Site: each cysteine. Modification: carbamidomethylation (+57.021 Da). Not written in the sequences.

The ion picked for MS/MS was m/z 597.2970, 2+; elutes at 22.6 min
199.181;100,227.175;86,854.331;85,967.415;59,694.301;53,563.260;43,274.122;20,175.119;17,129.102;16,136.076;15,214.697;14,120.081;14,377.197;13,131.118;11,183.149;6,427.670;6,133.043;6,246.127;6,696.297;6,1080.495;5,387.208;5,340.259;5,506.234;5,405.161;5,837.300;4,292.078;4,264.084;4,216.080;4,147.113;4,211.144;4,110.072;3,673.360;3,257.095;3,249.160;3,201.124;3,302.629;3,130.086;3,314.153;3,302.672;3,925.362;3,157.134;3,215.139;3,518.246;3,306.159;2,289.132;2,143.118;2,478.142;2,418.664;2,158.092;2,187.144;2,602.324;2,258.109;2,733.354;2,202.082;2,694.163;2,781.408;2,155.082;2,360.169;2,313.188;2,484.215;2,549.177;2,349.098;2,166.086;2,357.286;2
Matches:
#1 LLICMGEAMR	99%
Modified residues: only the fixed ones; Formula: C49H88N14O14S3; Matched intensity: 78%; Bond coverage: 9 of 9; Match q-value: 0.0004; From protein: Sedoheptulose-1,7-bisphosphatase, chloroplastic (LOC100828873, I1HTG2); Location: 93-102; Species: Brachypodium distachyon; Observed mass: 1192.579 Da
Annotation: 133.04 (imm. C(cam)); 158.09 (y1-NH3); 175.12 (y1); 199.18 (a2); 227.18 (b2); 246.13 (internal IC-CO); 258.11 (internal GEA); 264.08 (internal CM-CO); 274.12 (internal IC); 289.13 (y2-NH3); 292.08 (internal CM); 306.16 (y2); 340.26 (b3); 349.10 (internal CMG); 360.17 (y3-NH3); 377.20 (y3); 387.21 (internal LIC); 405.16 (internal ICM); 418.66 (y7-H2O^2); 427.67 (y7^2); 478.14 (internal CMGE); 484.22 (y8^2); 506.23 (y4); 518.25 (internal LICM); 563.26 (y5); 694.30 (y6); 837.30 (y7-NH3); 854.33 (y7); 967.42 (y8); 1080.50 (y9)

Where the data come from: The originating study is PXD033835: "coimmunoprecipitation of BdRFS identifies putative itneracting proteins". The sample comes from Brachypodium distachyon. Sample conditions: material: leaf; health: healthy; extract: co-immunoprecipitation eluate, in-gel trypsin digest. Proteolysis: trypsin. Instrument: Q Exactive HF (fragmentation by HCD).